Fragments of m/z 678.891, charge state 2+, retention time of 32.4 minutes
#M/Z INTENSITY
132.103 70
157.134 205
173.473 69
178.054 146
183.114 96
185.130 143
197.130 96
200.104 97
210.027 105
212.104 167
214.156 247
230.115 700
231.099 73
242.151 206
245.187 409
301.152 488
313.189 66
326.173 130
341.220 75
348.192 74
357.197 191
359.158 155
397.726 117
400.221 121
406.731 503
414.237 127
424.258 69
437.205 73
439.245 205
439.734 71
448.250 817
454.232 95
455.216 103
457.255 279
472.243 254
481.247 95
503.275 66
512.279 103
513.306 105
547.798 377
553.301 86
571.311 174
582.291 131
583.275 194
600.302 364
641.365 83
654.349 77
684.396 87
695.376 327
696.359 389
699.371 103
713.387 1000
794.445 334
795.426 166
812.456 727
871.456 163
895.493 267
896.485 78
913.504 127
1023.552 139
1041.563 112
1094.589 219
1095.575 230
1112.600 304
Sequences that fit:
- QITEQLVTQAIL (99%)
Modifications: none | Chemical formula: C60H105N15O20 | Calculated mass: 1355.7660 Da | Bonds covered: 9 of 11 | Order taken from the database: Q1-I2, T3-E4
Peak assignments: b6 at 713.387; b7 at 812.456; internal-TQ at 230.115; internal-TQA at 301.152; y2 at 245.187; b6-17 at 696.359; b5 at 600.302; b7-18 at 794.445; b6-18 at 695.376; b10 at 1112.600; b8-18 at 895.493; b4 at 472.243; a2 at 214.156; b10-17 at 1095.575; b10-18 at 1094.589; b2 at 242.151; internal-AI-28 at 157.134; b5-17 at 583.275; internal-TQ-18 at 212.104; b7-17 at 795.426; internal-TEQ at 359.158; internal-AI at 185.130; b9-18 at 1023.552; b5-18 at 582.291; b3-17 at 326.173; internal-TQAI at 414.237; b8 at 913.504; internal-VTQA at 400.221; b9 at 1041.563; b4-17 at 455.216; internal-QA at 200.104; b4-18 at 454.232; b8-17 at 896.485; internal-QLV at 341.220; internal-TE at 231.099; y1 at 132.103; internal-QAI at 313.189

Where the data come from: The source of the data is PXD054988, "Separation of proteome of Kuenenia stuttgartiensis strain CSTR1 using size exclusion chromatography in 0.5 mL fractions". Sample: Candidatus Kuenenia stuttgartensis. The sample: run type: fraction series; strain: CSTR1; material: cell extract; extract: size exclusion fraction F3 (0.5 mL); fraction: F3. The digestion used trypsin. Fragmentation: HCD; instrument: Orbitrap Fusion.